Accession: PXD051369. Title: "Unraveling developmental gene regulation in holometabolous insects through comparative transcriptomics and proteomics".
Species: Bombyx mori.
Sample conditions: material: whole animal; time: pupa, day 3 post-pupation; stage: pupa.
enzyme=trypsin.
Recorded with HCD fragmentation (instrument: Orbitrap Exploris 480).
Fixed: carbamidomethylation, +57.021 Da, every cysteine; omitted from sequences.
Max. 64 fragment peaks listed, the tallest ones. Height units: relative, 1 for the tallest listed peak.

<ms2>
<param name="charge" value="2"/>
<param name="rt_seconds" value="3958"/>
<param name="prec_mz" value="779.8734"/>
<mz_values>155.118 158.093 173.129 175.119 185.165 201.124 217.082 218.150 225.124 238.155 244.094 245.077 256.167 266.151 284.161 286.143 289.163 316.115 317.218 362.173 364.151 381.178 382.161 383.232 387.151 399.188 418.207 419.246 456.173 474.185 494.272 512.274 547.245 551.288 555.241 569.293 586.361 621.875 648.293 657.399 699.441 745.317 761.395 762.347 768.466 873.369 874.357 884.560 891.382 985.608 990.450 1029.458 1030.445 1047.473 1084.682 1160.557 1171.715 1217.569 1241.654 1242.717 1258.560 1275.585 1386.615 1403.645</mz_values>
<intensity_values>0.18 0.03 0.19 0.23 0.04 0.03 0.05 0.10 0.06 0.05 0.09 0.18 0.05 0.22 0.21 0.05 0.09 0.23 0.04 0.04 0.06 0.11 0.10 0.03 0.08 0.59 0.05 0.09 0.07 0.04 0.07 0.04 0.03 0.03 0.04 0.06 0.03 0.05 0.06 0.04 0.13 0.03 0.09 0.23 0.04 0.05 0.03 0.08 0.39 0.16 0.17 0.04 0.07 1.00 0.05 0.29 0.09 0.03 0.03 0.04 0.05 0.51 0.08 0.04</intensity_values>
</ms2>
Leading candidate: [+42.0106]-LQDIGVENTEENR (confidence 0.80) / another sequence or form (confidence 0.20)
Precursor neutral mass: 1557.732 Da
Identified fragments:
| m/z | ion |
|---|---|
| 158.093 | y1-NH3 |
| 175.119 | y1 |
| 244.094 | int QD |
| 256.167 | a2 |
| 266.151 | b2-H2O |
| 284.161 | b2 |
| 286.143 | int DIG |
| 289.163 | y2 |
| 381.178 | b3-H2O |
| 382.161 | b3-NH3 |
| 399.188 | b3 |
| 418.207 | y3 |
| 474.185 | int ENTE |
| 512.274 | b4 |
| 547.245 | y4 |
| 551.288 | b5-H2O |
| 569.293 | b5 |
| 648.293 | y5 |
| 745.317 | y6-NH3 |
| 762.347 | y6 |
| 873.369 | y7-H2O |
| 874.357 | y7-NH3 |
| 891.382 | y7 |
| 990.450 | y8 |
| 1029.458 | y9-H2O |
| 1030.445 | y9-NH3 |
| 1047.473 | y9 |
| 1160.557 | y10 |
| 1258.560 | y11-NH3 |
| 1275.585 | y11 |
| 1386.615 | y12-NH3 |
| 1403.645 | y12 |